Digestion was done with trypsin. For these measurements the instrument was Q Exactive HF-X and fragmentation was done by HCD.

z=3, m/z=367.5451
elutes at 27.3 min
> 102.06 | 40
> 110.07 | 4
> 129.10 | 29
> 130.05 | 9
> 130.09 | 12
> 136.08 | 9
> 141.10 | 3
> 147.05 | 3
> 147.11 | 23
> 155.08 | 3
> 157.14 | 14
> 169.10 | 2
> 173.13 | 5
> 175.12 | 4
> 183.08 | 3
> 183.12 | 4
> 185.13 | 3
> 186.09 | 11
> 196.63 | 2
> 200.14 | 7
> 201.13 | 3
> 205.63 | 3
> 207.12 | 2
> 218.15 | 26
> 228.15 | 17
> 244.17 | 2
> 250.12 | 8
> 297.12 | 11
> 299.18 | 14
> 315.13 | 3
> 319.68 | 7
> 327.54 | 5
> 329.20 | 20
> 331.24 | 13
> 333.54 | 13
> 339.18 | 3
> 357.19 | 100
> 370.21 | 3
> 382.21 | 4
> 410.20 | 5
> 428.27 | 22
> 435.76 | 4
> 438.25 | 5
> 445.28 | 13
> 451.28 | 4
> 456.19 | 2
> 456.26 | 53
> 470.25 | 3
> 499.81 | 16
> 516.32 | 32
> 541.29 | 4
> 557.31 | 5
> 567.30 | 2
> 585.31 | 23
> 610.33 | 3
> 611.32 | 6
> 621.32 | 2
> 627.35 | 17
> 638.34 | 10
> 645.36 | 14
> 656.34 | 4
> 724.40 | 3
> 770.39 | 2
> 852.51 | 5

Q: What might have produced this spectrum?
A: RAEVEANLAK
Reliability: 99%

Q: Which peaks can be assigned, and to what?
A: {"102.06": "imm. E", "129.10": "y(1)-H2O", "130.09": "y(1)-NH3", "147.11": "y(1)", "157.14": "internal LA-CO", "185.13": "internal LA", "186.09": "internal AN", "200.14": "y(2)-H2O", "201.13": "y(2)-NH3", "218.15": "y(2)", "228.15": "b(2)", "297.12": "internal EAN-H2O", "299.18": "internal ANL", "315.13": "internal EAN", "329.20": "a(3)", "331.24": "y(3)", "339.18": "b(3)-H2O", "357.19": "b(3)", "370.21": "internal ANLA", "428.27": "a(4)", "438.25": "b(4)-H2O", "445.28": "y(4)", "456.26": "b(4)", "516.32": "y(5)", "557.31": "a(5)", "567.30": "b(5)-H2O", "585.31": "b(5)", "627.35": "y(6)-H2O", "645.36": "y(6)", "656.34": "b(6)", "770.39": "b(7)"}

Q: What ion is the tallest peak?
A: The peak at m/z 357.19 is b(3): the first 3 residues (RAE), charge 1+.

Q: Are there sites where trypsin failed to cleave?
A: 1, after R1.

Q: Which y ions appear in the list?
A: y1, y2, y3, y4, y5 and y6.